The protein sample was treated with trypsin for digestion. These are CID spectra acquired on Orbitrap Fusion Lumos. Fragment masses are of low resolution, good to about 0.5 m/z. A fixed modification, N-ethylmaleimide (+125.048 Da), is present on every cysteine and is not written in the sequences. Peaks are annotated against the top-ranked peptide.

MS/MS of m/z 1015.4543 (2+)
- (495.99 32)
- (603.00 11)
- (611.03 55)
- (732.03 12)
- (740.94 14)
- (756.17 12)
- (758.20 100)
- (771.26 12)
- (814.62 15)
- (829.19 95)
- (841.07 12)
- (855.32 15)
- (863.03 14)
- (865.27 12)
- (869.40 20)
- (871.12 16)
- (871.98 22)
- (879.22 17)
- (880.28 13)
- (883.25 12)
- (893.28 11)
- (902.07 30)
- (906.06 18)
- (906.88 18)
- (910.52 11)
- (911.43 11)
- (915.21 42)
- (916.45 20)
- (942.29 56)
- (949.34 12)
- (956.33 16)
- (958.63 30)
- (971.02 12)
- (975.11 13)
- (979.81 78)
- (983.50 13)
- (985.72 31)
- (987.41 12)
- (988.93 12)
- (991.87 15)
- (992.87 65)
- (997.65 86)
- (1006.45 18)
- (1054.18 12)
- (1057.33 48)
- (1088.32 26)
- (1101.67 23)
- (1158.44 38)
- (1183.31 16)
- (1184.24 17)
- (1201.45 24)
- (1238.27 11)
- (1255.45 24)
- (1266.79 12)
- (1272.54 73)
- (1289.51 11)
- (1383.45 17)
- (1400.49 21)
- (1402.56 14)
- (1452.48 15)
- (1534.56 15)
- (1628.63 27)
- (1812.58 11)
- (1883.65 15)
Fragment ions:
ion	m/z
y4	495.99
y5	611.03
y6 or b6	758.20
y13^2	814.62
y7	829.19
b7-NH3	855.32
y14^2 or b7	871.98
y15^2	915.21
y8	942.29
b8-NH3	956.33
precursor-H2O^2	1006.45
y9	1057.33
b9	1088.32
y10	1158.44
b10-H2O	1183.31
b10-NH3	1184.24
b10	1201.45
b11-NH3 or y11-NH3	1255.45
y11	1272.54
y12-NH3	1383.45
y12	1400.49
b12-NH3	1402.56
b13	1534.56
y13	1628.63
b15	1812.58
b16	1883.65
Hits:
* ISSNCQNTDLAFDFMAK	0.99
PTMs: only the fixed ones; Chemical formula: C87H132N22O30S2; Explained intensity: 53%; Bonds covered: 12 of 16; Stretches of unproven order: I1-S2, S3-N4, A11-F12, F14-M15